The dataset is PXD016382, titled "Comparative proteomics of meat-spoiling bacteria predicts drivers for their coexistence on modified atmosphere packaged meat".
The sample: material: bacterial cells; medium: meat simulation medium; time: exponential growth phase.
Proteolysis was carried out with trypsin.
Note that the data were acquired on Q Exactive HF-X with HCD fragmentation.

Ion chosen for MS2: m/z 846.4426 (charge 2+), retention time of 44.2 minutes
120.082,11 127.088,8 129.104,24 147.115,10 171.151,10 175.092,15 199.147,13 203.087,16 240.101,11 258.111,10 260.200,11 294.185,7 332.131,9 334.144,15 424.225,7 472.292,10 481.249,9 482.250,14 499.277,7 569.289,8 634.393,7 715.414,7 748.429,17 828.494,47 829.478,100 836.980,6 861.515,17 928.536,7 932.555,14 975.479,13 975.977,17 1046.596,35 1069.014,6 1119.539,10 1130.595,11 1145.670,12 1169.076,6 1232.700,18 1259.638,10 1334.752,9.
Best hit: AMEQSVNALNSSTVIK
Confidence: almost certain, 99%
Competing matches: none close
Elemental formula: C70H122N20O26S
Bond coverage: 10 of 15
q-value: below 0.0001
Precursor neutral mass: 1690.871 Da
Interpreted peaks: 1046.596 y10, 129.104 y1-18, 1232.700 y12, 861.515 y8, 748.429 y7, 203.087 b2, 175.092 a2, 932.555 y9, 1145.670 y11, 260.200 y2, 147.115 y1, 332.131 b3